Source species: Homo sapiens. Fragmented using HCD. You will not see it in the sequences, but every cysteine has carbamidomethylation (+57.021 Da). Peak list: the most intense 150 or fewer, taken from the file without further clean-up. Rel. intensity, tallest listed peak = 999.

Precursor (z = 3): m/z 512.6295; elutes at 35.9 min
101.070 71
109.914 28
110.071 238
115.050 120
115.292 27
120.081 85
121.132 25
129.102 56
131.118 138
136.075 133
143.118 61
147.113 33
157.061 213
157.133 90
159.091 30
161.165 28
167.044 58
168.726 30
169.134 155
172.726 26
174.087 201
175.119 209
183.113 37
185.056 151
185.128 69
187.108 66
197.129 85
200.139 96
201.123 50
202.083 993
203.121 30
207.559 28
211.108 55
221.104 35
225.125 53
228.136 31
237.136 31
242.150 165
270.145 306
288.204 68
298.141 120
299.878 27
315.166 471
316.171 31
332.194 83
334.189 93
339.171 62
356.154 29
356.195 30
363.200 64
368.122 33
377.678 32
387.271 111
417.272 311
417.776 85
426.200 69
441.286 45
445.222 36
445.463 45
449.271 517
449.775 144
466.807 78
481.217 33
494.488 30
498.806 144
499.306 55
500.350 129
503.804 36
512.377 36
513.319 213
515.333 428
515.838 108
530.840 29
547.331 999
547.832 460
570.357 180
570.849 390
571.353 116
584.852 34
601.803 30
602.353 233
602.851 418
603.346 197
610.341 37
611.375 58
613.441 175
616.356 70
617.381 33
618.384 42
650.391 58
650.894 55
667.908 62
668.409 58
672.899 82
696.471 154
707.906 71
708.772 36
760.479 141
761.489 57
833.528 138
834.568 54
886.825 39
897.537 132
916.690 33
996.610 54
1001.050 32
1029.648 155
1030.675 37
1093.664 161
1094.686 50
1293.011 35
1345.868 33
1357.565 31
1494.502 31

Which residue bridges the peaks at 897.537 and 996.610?
The separation is 99.073, consistent with valine (V) at residue mass 99.068.

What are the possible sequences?
- SNLQPVHM[Oxidation]ILVLR - 99%

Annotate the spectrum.
175.12 = y(1)+ +R, 288.20 = y(2)+ +L, 387.27 = y(3)+ +V, 500.35 = y(4)+ +L, 613.44 = y(5)+ +I, 760.48 = y(6)+ +M[Oxidation], 897.54 = y(7)+ +H, 449.27 = y(7)++, 996.61 = y(8)+ +V, 498.81 = y(8)++, 1093.66 = y(9)+ +P, 547.33 = y(9)++, 667.91 = y(11)++ +LQ, 202.08 = b(2)+ +SN, 315.17 = b(3)+ +L, 417.27 = y(7)-CH4SO++, 466.81 = y(8)-CH4SO++, 515.33 = y(9)-CH4SO++, 602.85 = y(10)-NH3++, 185.06 = b(2)-NH3+, 298.14 = b(3)-NH3+, 426.20 = b(4)-NH3+, 174.09 = a(2)+, 169.13 = internal PV-CO, 197.13 = internal PV, 200.14 = internal NL-CO, 228.14 = internal NL, 237.14 = internal VH, 242.15 = internal LQ, 334.19 = internal PVH, 356.20 = internal NLQ, 101.07 = imm Q, 110.07 = imm H, 316.17 = b(3)+ isotope, 417.78 = y(7)-CH4SO++ isotope, 449.78 = y(7)++ isotope, 499.31 = y(8)++ isotope, 515.84 = y(9)-CH4SO++ isotope, 547.83 = y(9)++ isotope, 668.41 = y(11)++ isotope, 761.49 = y(6)+ isotope

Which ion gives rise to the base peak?
m/z 547.331, ion y(9)++, the last 9 residues (PVHMILVLR), charge 2+.

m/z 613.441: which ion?
You are looking at y(5)+ at m/z 613.441, which corresponds to the last 5 residues (ILVLR), charge 1+.